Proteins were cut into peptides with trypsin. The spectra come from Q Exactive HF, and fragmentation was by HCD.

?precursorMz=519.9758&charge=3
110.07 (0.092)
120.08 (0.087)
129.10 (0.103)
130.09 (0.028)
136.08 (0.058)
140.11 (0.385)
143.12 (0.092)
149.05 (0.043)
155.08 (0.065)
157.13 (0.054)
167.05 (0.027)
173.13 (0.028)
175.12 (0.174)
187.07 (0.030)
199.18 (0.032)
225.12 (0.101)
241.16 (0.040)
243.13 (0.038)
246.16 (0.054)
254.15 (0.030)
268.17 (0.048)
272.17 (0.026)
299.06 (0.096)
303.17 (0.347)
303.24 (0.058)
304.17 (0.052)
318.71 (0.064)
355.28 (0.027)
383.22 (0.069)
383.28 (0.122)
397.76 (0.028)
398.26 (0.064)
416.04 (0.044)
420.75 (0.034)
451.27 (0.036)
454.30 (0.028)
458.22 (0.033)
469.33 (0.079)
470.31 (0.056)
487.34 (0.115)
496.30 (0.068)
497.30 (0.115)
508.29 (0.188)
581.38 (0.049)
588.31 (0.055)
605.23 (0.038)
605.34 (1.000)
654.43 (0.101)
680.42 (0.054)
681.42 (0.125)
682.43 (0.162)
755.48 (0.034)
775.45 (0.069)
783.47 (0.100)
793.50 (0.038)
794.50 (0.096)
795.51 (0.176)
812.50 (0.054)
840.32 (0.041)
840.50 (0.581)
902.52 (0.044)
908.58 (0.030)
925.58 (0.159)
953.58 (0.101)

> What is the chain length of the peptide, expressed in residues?
13 amino acid residues.

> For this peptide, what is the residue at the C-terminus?
Residue: arginine (R).

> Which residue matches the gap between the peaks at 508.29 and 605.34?
Peak-to-peak difference 97.05; matches proline (P), residue mass 97.05.

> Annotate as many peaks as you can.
{"605.34": "y5", "840.50": "b7", "303.17": "y5++", "508.29": "y4", "175.12": "y1", "925.58": "a8", "383.28": "b3", "953.58": "b8", "654.43": "b5", "783.47": "b6", "775.45": "y7", "155.08": "PG internal", "318.71": "b5-H2O++", "136.08": "immonium Y", "470.31": "b4", "588.31": "y5-NH3", "812.50": "a7", "268.17": "GIP internal", "451.27": "y3", "420.75": "b7++", "755.48": "a6", "458.22": "SK[Propionyl]EG internal", "187.07": "EG internal", "355.28": "a3"}

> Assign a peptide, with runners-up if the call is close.
RIISK[Propionyl]EGIPGLYR
Conf.: strong, 90%

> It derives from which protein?
Mitochondrial adenyl nucleotide antiporter SLC25A24 (SLC25A24, Q6NUK1), residues 433 to 445.